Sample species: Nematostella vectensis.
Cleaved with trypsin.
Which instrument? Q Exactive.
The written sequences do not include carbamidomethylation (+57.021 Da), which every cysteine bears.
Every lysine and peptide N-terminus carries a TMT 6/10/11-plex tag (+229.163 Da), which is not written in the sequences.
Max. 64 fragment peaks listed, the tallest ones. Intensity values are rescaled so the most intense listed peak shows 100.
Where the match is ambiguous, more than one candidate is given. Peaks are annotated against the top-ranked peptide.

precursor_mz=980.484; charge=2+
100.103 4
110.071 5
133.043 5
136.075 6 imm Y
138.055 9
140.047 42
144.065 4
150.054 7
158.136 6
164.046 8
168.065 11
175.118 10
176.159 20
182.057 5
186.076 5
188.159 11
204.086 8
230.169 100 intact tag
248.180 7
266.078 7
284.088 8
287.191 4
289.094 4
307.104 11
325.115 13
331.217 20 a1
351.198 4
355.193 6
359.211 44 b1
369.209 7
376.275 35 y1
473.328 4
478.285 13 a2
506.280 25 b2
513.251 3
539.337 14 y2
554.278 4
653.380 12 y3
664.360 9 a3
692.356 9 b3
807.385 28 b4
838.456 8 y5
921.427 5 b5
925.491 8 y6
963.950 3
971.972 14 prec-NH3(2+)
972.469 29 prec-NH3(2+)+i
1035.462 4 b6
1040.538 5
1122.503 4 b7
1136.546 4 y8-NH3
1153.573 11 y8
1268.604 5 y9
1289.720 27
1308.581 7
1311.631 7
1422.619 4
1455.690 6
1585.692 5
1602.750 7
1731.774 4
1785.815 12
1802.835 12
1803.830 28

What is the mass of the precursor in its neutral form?
Neutral mass = 2 × (m/z − 1.00728) = 1958.953 Da.

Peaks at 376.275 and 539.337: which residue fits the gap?
A difference of 163.062 is observed; it matches tyrosine (Y), residue mass 163.063.

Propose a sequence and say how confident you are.
EFWDNNSGQNYK
Match confidence: 99%

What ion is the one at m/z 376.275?
The peak at m/z 376.275 is y1: the last residue (K), charge 1+.

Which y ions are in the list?
y1, y2, y3, y5, y6, y8 and y9.

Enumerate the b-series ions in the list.
b1, b2, b3, b4, b5, b6 and b7.